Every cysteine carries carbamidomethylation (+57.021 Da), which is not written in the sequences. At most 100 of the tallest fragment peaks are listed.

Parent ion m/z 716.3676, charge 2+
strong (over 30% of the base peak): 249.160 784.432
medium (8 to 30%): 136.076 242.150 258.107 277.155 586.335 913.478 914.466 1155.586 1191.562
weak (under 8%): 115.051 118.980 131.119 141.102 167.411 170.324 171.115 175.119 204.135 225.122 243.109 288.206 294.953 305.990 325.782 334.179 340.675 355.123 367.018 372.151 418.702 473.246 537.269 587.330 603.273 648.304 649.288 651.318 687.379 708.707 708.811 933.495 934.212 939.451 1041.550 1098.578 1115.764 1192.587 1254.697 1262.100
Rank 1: YLGGQEPTPSNIR - 99%
Mods: none
Chemical formula: C62H98N18O21
Error: +3.7 ppm
Explained intensity: 67%
Bonds covered: 9 of 12
Source protein: Large proline-rich protein BAG6 (BAG6, P46379)
Location: 793-805
Protein's organism: Homo sapiens
Precursor neutral mass: 1430.721 Da
Residues the ladder does not order: Y1-L2, P9-N11
Annotation: [(115.051, "int. GG"), (136.076, "immonium Y"), (171.115, "int. LG"), (175.119, "y1"), (243.109, "int. GGQ"), (249.160, "a2"), (277.155, "b2"), (288.206, "y2"), (334.179, "b3"), (372.151, "int. GGQE"), (586.335, "y5"), (648.304, "b6"), (687.379, "y6"), (784.432, "y7"), (913.478, "y8"), (1041.550, "y9"), (1098.578, "y10"), (1155.586, "y11")]

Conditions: The biological material was derived from Homo sapiens. Ion dissociation was performed by HCD.